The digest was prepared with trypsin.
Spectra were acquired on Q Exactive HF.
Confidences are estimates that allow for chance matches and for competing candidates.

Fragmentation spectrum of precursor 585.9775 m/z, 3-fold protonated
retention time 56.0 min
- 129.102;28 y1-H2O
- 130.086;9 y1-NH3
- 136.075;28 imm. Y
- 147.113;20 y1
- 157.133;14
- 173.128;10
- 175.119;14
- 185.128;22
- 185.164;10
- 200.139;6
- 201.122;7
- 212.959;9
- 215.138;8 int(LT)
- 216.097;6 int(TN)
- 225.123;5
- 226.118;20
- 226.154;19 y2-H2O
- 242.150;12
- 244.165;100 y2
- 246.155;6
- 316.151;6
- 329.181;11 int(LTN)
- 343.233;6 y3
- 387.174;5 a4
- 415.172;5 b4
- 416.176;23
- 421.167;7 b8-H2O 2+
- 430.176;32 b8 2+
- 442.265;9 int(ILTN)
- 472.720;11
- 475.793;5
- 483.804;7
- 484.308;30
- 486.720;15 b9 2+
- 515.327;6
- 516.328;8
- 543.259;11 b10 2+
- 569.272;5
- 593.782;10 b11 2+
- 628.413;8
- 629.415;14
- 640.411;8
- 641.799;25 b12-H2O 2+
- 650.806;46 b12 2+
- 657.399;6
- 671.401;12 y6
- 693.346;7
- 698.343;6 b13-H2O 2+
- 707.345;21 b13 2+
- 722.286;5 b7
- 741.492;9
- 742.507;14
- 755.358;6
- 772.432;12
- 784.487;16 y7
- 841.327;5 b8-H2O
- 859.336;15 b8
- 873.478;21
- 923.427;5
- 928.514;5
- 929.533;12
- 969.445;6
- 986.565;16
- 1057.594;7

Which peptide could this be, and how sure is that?
1) YGGHGYSHILTNIVPK	0.99
Apparently also in the isolation window: IALTDNALIAR, 2+, precursor 585.85. Ions: y1 at 175.119, b2 at 185.128, y2 at 246.155, y6 at 657.399, y7 at 772.432, y8 at 873.478, y9 at 986.565, y10 at 1057.594